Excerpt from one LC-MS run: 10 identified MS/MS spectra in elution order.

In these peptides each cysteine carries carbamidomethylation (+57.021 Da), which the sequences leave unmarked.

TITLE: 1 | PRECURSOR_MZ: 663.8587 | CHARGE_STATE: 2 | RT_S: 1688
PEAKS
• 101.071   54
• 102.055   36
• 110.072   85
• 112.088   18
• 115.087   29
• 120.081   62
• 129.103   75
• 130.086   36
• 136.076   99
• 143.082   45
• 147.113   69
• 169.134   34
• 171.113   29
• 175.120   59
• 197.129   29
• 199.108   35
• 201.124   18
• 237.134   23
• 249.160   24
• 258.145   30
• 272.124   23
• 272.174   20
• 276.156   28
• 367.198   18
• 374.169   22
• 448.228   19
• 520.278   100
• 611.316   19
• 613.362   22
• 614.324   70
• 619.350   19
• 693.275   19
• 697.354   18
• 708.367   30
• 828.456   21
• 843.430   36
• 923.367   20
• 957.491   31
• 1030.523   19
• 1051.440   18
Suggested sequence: VPTSVSHVPFEK (99%)
Intensity explained: 59%; Cleavages seen: 7 of 11; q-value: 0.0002; Neutral mass: 1325.703 Da
Peak identities:
  102.055 imm. E
  110.072 imm. H
  120.081 imm. F
  129.103 y1-H2O
  130.086 y1-NH3
  147.113 y1
  169.134 a2
  171.113 int PT-CO
  197.129 b2
  199.108 int PT
  237.134 int HV
  258.145 y2-H2O
  276.156 y2
  367.198 b4-H2O
  374.169 int PFE
  520.278 y4
  614.324 y11(2+)
  619.350 y5
  708.367 b7
  843.430 y7

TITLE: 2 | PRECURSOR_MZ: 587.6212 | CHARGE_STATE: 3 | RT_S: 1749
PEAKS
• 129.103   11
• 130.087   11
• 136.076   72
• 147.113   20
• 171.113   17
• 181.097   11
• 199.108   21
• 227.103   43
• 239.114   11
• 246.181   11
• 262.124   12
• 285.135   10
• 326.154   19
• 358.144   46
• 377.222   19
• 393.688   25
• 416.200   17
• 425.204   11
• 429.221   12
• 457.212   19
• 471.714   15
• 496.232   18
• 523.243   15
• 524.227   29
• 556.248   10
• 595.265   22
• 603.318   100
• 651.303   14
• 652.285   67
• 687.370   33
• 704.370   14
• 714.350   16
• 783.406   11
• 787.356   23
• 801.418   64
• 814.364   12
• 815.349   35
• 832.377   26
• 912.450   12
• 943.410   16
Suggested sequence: QQFHAGYQPTPEMVK (99%)
Intensity explained: 85%; Cleavages seen: 7 of 14; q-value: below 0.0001; Neutral mass: 1759.842 Da
Peak identities:
  129.103 y1-H2O
  130.087 y1-NH3
  136.076 imm. Y
  147.113 y1
  171.113 int PT-CO
  181.097 int PT-H2O
  199.108 int PT
  227.103 int PE
  239.114 b2-H2O
  246.181 y2
  262.124 b4-H2O(2+)
  285.135 int FH
  326.154 b6-H2O(2+)
  358.144 int PEM
  377.222 y3
  425.204 int PTPE
  457.212 int PEMV
  471.714 b8-H2O(2+)
  523.243 b4-H2O
  524.227 b4-NH3
  556.248 int PTPEM
  595.265 b5-NH3
  603.318 y5
  651.303 b6-H2O
  652.285 b6-NH3
  704.370 y6
  783.406 y7-H2O
  801.418 y7
  814.364 b7-H2O
  815.349 b7-NH3
  832.377 b7
  912.450 y8-NH3
  943.410 b8-NH3

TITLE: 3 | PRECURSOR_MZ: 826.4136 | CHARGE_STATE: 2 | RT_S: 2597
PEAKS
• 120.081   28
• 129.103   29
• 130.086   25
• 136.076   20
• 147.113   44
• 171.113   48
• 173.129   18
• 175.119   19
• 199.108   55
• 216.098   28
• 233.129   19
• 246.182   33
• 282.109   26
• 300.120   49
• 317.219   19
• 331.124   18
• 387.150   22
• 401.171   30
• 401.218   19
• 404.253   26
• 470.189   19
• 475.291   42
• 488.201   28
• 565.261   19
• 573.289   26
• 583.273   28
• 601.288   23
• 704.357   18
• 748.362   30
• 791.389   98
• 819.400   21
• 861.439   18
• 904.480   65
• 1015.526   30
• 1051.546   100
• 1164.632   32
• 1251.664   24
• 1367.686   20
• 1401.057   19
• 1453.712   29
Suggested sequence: TPSDSLFISNDASAVK (99%)
Intensity explained: 80%; Cleavages seen: 12 of 15; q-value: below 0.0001; Neutral mass: 1650.813 Da
Peak identities:
  120.081 imm. F
  129.103 y1-H2O
  130.086 y1-NH3
  147.113 y1
  171.113 a2
  199.108 b2
  246.182 y2
  282.109 int PSD-H2O
  300.120 int PSD
  317.219 y3
  387.150 int PSDS
  401.171 b4
  404.253 y4
  470.189 b5-H2O
  475.291 y5
  488.201 b5
  573.289 y6-NH3
  583.273 b6-H2O
  601.288 b6
  704.357 y7
  748.362 b7
  791.389 y8
  861.439 b8
  904.480 y9
  1051.546 y10
  1164.632 y11
  1251.664 y12
  1453.712 y14

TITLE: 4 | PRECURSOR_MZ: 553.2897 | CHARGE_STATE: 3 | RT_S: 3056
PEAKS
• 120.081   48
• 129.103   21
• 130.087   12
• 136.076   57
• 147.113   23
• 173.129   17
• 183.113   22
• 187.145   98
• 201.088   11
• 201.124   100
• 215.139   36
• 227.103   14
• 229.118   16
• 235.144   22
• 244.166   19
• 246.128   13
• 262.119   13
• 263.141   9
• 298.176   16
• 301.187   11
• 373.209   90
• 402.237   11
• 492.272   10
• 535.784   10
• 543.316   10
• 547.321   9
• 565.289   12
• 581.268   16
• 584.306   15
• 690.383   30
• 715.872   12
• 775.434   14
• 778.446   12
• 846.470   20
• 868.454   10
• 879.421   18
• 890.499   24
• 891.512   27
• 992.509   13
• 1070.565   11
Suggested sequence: EVYVAEVEHDLQVK (90%)
Intensity explained: 29%; Cleavages seen: 5 of 13; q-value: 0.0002; Neutral mass: 1656.847 Da
Peak identities:
  129.103 y1-H2O
  130.087 y1-NH3
  136.076 imm. Y
  147.113 y1
  201.124 a2
  229.118 b2
  244.166 y4(2+)
  584.306 y10(2+)
  868.454 y7
Probably mixed in: TLTVFGIPEK, charge 2, m/z 552.82; its peaks: b2 215.139, y3 373.209, y5 543.316, y6 690.383, y8 890.499

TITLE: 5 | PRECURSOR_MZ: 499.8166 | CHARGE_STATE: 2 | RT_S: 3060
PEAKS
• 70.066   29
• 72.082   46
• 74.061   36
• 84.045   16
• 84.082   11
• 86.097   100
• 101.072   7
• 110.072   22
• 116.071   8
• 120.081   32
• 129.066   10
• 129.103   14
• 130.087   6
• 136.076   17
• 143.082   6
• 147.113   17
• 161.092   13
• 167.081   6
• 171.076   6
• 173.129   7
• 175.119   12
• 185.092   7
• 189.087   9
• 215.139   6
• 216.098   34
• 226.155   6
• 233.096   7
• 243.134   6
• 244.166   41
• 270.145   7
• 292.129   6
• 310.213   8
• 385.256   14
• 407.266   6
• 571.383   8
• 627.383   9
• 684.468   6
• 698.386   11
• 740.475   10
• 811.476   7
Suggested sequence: TNVLTLIPK (99%)
Intensity explained: 57%; Cleavages seen: 5 of 8; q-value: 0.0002; Neutral mass: 997.619 Da
Peak identities:
  70.066 imm. P
  72.082 imm. V
  74.061 a1
  84.082 imm. K-NH3
  86.097 imm. L/I
  129.103 y1-H2O
  130.087 y1-NH3
  147.113 y1
  215.139 int LT
  216.098 b2
  226.155 y2-H2O
  244.166 y2
  571.383 y5
  684.468 y6

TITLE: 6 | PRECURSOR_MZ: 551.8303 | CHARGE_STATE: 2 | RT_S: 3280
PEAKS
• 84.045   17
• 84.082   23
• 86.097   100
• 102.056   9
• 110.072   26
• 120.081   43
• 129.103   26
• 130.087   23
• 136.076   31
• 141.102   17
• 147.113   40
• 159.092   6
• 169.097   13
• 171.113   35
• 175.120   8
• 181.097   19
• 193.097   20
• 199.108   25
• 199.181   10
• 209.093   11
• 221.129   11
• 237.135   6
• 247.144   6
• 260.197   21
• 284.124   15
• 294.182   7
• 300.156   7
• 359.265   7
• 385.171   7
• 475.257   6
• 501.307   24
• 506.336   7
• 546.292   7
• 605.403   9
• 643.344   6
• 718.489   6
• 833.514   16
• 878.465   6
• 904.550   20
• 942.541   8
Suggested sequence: TPADIVFVIK (99%)
Intensity explained: 74%; Cleavages seen: 9 of 9; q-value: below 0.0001; Neutral mass: 1101.646 Da
Peak identities:
  84.082 imm. K-NH3
  86.097 imm. L/I
  120.081 imm. F
  129.103 y1-H2O
  130.087 y1-NH3
  141.102 int PA-CO
  147.113 y1
  169.097 int PA
  171.113 a2
  181.097 b2-H2O
  199.108 b2
  247.144 int VF
  260.197 y2
  284.124 int PAD
  300.156 int ADI
  359.265 y3
  385.171 b4
  475.257 int DIVF
  501.307 y9(2+)
  506.336 y4
  605.403 y5
  643.344 int PADIVF
  718.489 y6
  833.514 y7
  904.550 y8

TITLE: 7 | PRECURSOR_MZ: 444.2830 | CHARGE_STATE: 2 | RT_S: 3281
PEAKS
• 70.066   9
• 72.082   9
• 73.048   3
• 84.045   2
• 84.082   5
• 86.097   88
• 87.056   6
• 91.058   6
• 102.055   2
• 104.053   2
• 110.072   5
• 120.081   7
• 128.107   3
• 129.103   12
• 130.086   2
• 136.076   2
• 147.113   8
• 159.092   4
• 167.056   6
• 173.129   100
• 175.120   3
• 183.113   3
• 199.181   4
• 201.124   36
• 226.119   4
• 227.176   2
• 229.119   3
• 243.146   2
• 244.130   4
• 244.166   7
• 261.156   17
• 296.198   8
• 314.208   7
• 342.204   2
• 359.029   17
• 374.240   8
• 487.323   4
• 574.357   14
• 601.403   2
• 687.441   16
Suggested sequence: SLLSLLNK (99%)
Intensity explained: 80%; Cleavages seen: 6 of 7; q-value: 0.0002; Neutral mass: 886.551 Da
Peak identities:
  84.082 imm. K-NH3
  86.097 imm. L/I
  87.056 imm. N
  129.103 y1-H2O
  130.086 y1-NH3
  147.113 y1
  173.129 a2
  183.113 b2-H2O
  199.181 int LL-CO
  201.124 b2
  227.176 int LL
  243.146 y2-H2O
  244.130 y2-NH3
  244.166 y4(2+)
  261.156 y2
  296.198 b3-H2O
  314.208 b3
  374.240 y3
  487.323 y4
  574.357 y5
  687.441 y6

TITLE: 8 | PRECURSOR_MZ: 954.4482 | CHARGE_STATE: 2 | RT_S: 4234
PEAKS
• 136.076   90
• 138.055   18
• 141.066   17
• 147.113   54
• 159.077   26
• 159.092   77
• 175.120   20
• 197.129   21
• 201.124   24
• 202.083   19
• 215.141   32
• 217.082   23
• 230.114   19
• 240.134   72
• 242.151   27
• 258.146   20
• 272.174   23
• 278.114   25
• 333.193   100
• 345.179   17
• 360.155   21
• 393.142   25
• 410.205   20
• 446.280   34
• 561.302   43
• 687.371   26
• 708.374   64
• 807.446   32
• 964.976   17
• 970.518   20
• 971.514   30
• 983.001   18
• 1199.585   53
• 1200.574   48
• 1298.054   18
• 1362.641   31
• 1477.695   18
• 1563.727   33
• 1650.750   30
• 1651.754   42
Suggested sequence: GTVSSNYDNYVFDIWK (99%)
Intensity explained: 70%; Cleavages seen: 12 of 15; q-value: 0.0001; Neutral mass: 1906.882 Da
Peak identities:
  136.076 imm. Y
  141.066 b2-H2O
  147.113 y1
  159.077 b2
  159.092 imm. W
  201.124 int TV
  202.083 int SN
  240.134 b3-H2O
  258.146 b3
  278.114 int NY
  333.193 y2
  345.179 b4
  393.142 int NYD
  446.280 y3
  561.302 y4
  708.374 y5
  807.446 y6
  970.518 y7
  1199.585 y9
  1362.641 y10
  1563.727 y12
  1650.750 y13
  1651.754 y13 13C

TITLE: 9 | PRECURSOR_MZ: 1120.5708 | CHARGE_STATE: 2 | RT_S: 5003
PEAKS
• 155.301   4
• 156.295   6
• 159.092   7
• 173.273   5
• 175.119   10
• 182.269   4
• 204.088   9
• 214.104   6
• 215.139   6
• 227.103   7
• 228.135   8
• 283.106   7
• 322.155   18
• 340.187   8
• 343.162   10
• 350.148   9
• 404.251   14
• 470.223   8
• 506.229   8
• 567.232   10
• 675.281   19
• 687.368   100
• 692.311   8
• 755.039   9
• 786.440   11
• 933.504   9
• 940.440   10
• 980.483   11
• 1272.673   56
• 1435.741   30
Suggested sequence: WYLDNIYPELFVPGESVAK (90%)
Intensity explained: 75%; Cleavages seen: 8 of 18; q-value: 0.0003; Neutral mass: 2239.127 Da
Peak identities:
  159.092 imm. W
  227.103 int PE
  228.135 int NI
  322.155 a2
  340.187 int PEL
  343.162 int LDN
  350.148 b2
  404.251 y4
  470.223 int PGESV
  675.281 b5-NH3
  687.368 y7
  692.311 b5
  786.440 y8
  933.504 y9
  1272.673 y12
  1435.741 y13

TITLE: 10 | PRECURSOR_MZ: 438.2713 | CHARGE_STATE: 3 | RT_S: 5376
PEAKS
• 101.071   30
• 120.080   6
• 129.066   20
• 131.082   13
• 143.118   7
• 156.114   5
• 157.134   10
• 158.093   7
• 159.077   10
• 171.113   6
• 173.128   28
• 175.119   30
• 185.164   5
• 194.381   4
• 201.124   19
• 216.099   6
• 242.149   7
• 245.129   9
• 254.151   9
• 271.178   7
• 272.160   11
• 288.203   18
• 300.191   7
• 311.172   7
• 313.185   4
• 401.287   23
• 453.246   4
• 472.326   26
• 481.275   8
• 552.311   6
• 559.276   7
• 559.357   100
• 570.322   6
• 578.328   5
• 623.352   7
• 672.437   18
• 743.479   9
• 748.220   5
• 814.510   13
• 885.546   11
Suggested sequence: GASIVAAAISALLR (99%)
Intensity explained: 89%; Cleavages seen: 11 of 13; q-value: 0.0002; Neutral mass: 1311.792 Da
Peak identities:
  101.071 a2
  129.066 b2
  131.082 int AS-CO
  143.118 int VA-CO
  158.093 y1-NH3
  159.077 int AS
  171.113 int VA
  173.128 int SI-CO
  175.119 y1
  201.124 int SI
  216.099 b3
  242.149 int VAA
  254.151 int ASI-H2O
  271.178 y2-NH3
  272.160 int ASI
  288.203 y2
  300.191 int SIV
  311.172 b4-H2O
  313.185 int VAAA
  401.287 y3
  472.326 y4
  481.275 b6-H2O
  552.311 b7-H2O
  559.357 y5
  570.322 b7
  623.352 b8-H2O
  672.437 y6
  743.479 y7
  814.510 y8
  885.546 y9

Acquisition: The peptides come from proteins digested with trypsin. Tandem mass spectra were obtained by HCD.